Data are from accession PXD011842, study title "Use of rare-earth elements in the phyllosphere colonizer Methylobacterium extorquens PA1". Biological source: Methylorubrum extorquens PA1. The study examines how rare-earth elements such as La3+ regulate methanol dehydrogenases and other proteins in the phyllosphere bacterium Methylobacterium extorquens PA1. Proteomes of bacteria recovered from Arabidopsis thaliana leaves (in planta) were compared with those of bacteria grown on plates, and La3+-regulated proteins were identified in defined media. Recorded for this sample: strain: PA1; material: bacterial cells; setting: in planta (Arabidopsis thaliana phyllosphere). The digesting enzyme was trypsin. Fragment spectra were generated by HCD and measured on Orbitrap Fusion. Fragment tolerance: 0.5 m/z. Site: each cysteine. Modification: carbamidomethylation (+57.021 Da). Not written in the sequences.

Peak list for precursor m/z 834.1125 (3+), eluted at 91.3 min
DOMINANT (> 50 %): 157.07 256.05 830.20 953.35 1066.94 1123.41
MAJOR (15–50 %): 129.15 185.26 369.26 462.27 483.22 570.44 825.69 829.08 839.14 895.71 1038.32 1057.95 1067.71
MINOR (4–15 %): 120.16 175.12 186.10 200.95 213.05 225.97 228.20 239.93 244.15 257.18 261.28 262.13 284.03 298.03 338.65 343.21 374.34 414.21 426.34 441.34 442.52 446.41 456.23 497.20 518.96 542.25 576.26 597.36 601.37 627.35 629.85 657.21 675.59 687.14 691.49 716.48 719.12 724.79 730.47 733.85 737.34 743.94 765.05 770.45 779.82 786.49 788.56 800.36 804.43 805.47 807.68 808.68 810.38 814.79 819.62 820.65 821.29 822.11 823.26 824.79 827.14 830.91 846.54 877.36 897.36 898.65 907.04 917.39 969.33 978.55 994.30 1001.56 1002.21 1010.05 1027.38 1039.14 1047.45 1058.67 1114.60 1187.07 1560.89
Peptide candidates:
* [Carbamyl]-LVIGGLDITQNCKEQLVNTVSR: 0.90
Intensity explained: 42%
Stretches of unproven order: T9-Q10, N11-V17, T19-V20
Peak labels:
157.07	b1
175.12	y1
185.26	b3^2
228.20	a2
244.15	y2-H2O
256.05	b2
262.13	y2
343.21	y3-H2O
369.26	b3
426.34	b4
462.27	y4
483.22	b5
576.26	y5
724.79	y12^2
770.45	y7-H2O
788.56	y13^2 or y7
839.14	y14^2
895.71	y15^2
953.35	y16^2
1038.32	y18^2
1066.94	y19^2
1123.41	y20^2